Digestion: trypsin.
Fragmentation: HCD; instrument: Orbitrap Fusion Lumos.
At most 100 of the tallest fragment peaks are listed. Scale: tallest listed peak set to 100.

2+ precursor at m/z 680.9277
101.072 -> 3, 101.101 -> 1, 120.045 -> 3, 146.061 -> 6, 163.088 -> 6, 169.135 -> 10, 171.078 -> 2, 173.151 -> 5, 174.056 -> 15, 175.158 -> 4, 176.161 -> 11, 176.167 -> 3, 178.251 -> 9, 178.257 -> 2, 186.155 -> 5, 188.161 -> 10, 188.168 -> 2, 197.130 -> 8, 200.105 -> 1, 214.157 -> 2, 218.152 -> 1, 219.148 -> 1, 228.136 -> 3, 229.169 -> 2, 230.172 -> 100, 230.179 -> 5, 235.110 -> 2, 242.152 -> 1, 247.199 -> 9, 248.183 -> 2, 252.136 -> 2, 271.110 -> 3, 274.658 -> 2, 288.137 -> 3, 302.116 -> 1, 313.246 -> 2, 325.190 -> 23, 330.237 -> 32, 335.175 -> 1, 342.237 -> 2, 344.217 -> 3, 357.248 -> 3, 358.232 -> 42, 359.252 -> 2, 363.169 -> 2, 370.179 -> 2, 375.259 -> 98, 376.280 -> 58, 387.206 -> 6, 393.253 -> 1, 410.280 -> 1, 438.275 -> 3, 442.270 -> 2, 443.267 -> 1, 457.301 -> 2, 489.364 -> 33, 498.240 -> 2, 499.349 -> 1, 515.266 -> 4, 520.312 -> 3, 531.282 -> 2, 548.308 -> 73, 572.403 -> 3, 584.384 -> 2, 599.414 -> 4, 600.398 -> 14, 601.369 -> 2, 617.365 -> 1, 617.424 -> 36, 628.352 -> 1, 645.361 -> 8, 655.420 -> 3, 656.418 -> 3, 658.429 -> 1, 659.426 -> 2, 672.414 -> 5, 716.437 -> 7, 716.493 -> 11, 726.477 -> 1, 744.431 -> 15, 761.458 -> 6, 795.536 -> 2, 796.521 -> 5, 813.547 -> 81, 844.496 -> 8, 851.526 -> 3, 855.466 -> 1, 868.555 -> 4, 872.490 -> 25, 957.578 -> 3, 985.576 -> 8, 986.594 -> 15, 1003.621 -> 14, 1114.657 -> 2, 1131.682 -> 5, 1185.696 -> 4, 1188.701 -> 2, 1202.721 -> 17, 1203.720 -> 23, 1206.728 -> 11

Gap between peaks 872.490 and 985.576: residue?
The distance between the peaks is 113.086, which fits the residue mass of leucine or isoleucine (L/I), 113.084.

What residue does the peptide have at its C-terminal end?
The residue is lysine (K).

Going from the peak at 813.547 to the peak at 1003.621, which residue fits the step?
Between the peaks lies a gap of 190.074, matching tryptophan (W) with oxidation to kynurenine, for which the residue mass is 190.074.

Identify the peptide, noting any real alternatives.
#1 [+229.1629]-QW[+3.9949]PVQIK[+229.1629] - fairly confident, 90%

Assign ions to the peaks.
cleaved tag 230.172, y5 813.547, b2 548.308, y1 376.280, b1 358.232, y3 617.424, y2 489.364, a1 330.237, b5 872.490, internal PVQ 325.190, y6-NH3 986.594, b4 744.431, y6 1003.621, y3-NH3 600.398, y4 716.493, internal PV-CO 169.135, b6 985.576, b3 645.361, internal PV 197.130, a5 844.496, a4 716.437, internal W[+3.9949]PV 387.206, prec-NH3^2+ 672.414, y5-NH3 796.521, internal W[+3.9949]PVQ 515.266, y3-H2O 599.414, internal PVQI 438.275, a2 520.312, internal W[+3.9949]P 288.137, imm. Q 101.072, internal VQ 228.136, a6 957.578, internal QI-CO 214.157, b2-NH3 531.282, y1-NH3 359.252, internal QI 242.152, b5-NH3 855.466, a3 617.365

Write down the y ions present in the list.
y1, y2, y3, y4, y5 and y6.

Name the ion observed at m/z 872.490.
The m/z 872.490 peak is b5, meaning the first 5 residues (QWPVQ), charge 1+.

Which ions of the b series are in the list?
b1, b2, b3, b4, b5 and b6.

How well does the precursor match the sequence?
The mass error is +9.4 ppm, as the calculated m/z is 680.9213.